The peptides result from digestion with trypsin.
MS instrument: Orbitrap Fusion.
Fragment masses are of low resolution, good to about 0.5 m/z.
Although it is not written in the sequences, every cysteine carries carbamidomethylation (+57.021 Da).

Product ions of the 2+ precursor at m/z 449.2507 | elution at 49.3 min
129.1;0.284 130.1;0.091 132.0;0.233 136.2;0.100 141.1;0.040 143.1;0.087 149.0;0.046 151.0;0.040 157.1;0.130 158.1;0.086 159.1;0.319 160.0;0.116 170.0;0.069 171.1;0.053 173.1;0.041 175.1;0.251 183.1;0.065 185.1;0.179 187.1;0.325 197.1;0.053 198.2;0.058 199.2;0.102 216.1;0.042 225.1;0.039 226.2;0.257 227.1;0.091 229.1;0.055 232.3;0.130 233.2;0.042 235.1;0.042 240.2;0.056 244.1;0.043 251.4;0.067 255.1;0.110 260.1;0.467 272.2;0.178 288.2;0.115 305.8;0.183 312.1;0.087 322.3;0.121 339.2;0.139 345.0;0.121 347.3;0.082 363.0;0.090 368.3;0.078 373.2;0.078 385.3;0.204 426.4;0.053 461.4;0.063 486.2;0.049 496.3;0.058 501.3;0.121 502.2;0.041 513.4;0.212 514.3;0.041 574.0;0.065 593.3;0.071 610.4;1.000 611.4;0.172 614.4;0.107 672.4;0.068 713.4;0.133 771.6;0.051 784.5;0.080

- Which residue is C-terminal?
  Arginine, R.

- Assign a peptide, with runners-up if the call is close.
  TWPQIPR
Confidence in the match: 98%

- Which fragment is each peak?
  175.1 (y1), 272.2 (y2), 513.4 (y4), 610.4 (y5), 305.8 (y5++), 288.2 (b2), 157.1 (y1-H2O), 593.3 (y5-NH3), 260.1 (a2), 385.3 (b3 or y3), 159.1 (imm W), 514.3 (y4 isotope), 611.4 (y5 isotope)

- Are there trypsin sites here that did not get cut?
  It has none.

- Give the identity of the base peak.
  The signal at m/z 610.4 corresponds to y5, namely the last 5 residues (PQIPR), charge 1+.

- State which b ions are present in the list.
  b2.